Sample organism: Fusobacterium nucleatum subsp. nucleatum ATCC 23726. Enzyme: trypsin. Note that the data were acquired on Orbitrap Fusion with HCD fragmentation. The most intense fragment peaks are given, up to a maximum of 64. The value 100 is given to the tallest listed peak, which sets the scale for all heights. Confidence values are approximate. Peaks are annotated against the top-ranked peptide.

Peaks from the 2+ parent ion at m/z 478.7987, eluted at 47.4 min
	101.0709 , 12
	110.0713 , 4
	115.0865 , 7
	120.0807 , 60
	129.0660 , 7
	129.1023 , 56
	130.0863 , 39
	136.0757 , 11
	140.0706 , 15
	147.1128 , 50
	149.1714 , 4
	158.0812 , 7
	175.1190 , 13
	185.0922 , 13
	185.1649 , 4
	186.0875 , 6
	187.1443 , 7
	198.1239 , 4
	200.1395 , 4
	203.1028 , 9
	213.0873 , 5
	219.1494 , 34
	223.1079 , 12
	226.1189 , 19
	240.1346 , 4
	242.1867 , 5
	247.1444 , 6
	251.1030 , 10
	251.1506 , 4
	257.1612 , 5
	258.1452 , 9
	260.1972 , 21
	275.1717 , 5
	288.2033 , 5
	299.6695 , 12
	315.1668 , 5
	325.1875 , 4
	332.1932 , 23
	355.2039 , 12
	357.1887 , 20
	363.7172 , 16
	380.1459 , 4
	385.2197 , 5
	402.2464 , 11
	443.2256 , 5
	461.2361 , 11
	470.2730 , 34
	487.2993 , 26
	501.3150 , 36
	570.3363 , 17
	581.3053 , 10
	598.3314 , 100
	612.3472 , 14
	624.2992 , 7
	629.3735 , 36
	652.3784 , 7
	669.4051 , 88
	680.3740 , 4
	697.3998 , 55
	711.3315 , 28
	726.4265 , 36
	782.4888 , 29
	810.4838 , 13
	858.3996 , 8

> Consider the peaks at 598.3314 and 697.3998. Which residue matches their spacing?
A gap of 99.0684 fits valine (V), residue mass 99.0684.

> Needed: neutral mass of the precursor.
Using (m/z − 1.00728) × 2, the mass is 955.583 Da.

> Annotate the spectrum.
147.1128: y1; 260.1972: y2; 357.1887: b3; 470.2730: b4; 598.3314: b5; 299.6695: b5^2; 697.3998: b6; 810.4838: b7; 129.1023: y1-18; 130.0863: y1-17; 242.1867: y2-18; 581.3053: b5-17; 680.3740: b6-17; 570.3363: a5; 669.4051: a6; 782.4888: a7; 101.0709: immonium Q

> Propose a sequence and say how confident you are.
RAELQVLK [0.99]
Probable co-eluting peptide: VFSYEGQK [z=2] - 247.1444: b2; 275.1717: y2; 332.1932: y3; 461.2361: y4; 624.2992: y5; 711.3315: y6; 858.3996: y7